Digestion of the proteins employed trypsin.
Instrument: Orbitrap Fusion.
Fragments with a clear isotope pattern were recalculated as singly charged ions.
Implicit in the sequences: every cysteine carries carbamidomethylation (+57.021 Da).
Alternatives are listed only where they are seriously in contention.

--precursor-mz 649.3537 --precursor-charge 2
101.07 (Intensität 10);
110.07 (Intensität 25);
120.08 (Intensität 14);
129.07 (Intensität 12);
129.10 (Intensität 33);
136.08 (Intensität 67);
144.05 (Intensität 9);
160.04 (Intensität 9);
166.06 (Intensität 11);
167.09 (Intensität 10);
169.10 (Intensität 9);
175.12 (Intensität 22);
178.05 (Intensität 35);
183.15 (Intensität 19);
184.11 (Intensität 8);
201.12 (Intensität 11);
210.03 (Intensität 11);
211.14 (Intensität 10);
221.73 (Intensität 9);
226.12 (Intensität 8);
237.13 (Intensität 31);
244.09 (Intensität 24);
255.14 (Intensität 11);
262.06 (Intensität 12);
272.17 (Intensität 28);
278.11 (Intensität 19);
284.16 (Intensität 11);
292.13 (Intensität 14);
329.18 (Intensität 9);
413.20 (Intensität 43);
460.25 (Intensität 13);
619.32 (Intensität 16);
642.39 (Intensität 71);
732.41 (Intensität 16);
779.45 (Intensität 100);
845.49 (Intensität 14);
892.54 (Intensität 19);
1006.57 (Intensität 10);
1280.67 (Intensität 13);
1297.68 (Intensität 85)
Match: GAYNLHGSLLPR
Confidence: 99%
Precursor error: -0.8 ppm
Matched intensity: 50%
Backbone bonds with an ion: 7 of 11
Neutral mass: 1296.693 Da
Fragment assignments: 101.07 = a2, 110.07 = imm. H, 129.07 = b2, 136.08 = imm. Y, 175.12 = y1, 183.15 = int(LP-28), 201.12 = int(SL), 211.14 = int(LP), 255.14 = y2-17, 272.17 = y2, 278.11 = int(YN), 292.13 = b3, 642.39 = y6, 779.45 = y7, 892.54 = y8, 1006.57 = y9